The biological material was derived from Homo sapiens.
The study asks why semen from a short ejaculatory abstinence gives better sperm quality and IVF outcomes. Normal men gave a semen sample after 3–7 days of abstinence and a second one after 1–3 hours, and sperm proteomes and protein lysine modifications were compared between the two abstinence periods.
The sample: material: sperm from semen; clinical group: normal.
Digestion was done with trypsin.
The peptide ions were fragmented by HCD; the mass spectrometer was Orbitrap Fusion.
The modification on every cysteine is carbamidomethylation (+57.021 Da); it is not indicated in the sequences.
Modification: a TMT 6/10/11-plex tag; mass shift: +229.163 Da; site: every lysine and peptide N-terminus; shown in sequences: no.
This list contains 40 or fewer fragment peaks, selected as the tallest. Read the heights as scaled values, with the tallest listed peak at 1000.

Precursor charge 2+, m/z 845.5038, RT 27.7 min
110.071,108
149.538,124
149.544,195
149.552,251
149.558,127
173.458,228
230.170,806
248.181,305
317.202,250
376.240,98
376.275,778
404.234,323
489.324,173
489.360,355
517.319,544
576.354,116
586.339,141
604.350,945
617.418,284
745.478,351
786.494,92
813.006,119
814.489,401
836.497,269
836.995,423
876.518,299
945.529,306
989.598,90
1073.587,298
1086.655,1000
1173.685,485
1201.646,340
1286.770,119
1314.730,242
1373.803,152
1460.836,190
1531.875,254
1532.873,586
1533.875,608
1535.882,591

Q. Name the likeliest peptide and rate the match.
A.
  SSLSPLMQQIK (0.99)

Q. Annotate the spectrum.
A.
* 376.275 = y_1
* 489.360 = y_2
* 617.418 = y_3
* 745.478 = y_4
* 876.518 = y_5
* 989.598 = y_6
* 1086.655 = y_7
* 1173.685 = y_8
* 1286.770 = y_9
* 1373.803 = y_10
* 317.202 = b_1
* 404.234 = b_2
* 517.319 = b_3
* 604.350 = b_4
* 814.489 = b_6
* 945.529 = b_7
* 1073.587 = b_8
* 1201.646 = b_9
* 1314.730 = b_10
* 586.339 = b_4-H2O
* 376.240 = a_2
* 489.324 = a_3
* 576.354 = a_4
* 786.494 = a_6
* 836.497 = parent-H2O(2+)
* 836.995 = parent-NH3(2+)
* 230.170 = whole tag

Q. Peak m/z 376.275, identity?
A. The annotation at m/z 376.275 is y_1, which stands for the last residue (K), charge 1+.

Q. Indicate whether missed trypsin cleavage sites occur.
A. None.

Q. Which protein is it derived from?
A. Dynein regulatory complex protein 10 (IQCD, Q96DY2), residues 139 to 149.